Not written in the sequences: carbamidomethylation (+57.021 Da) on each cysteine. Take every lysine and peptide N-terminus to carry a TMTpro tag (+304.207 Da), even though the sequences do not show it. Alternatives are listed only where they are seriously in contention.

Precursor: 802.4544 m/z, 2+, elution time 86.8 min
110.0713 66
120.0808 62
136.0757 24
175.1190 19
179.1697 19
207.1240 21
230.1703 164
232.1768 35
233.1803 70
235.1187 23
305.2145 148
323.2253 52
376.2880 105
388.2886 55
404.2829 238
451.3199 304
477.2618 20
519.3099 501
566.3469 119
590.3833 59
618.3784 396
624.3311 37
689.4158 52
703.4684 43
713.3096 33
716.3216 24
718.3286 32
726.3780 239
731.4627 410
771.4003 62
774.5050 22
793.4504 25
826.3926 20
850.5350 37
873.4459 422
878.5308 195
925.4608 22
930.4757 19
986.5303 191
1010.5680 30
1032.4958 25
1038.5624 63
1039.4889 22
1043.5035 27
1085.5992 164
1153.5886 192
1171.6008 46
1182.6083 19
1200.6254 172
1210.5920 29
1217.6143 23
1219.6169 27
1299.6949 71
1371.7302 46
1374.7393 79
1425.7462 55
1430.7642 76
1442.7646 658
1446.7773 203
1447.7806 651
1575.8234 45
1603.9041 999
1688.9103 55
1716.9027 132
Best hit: VDVIFCDK (firm, 99%)
Mods: only the fixed ones | Formula: C60[13C]14H120N12[15N]4O20S | Mass error: +0.4 ppm | Cleavages seen: 7 of 7 | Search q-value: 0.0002 | Precursor neutral mass: 1602.894 Da
Assignments: 120.08 imm F, 305.21 tag ion, 376.29 a1, 404.28 b1, 451.32 y1, 519.31 b2, 566.35 y2, 590.38 a3, 618.38 b3, 703.47 a4, 726.38 y3, 731.46 b4, 793.45 p-H2O++, 850.54 a5, 873.45 y4, 878.53 b5, 986.53 y5, 1010.57 a6, 1038.56 b6, 1085.60 y6, 1153.59 b7, 1182.61 y7-H2O, 1200.63 y7, 1603.90 p

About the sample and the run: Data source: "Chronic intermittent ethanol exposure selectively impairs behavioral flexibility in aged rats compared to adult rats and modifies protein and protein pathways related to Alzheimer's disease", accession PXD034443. The sample was sourced from Rattus norvegicus. Experimental condition: material: hippocampus; time: young adult (8 weeks old at start); tmt mix: ethanol gavage and water gavage rats; fraction: 7. Digestion of the proteins employed trypsin. Instrument | Q Exactive HF.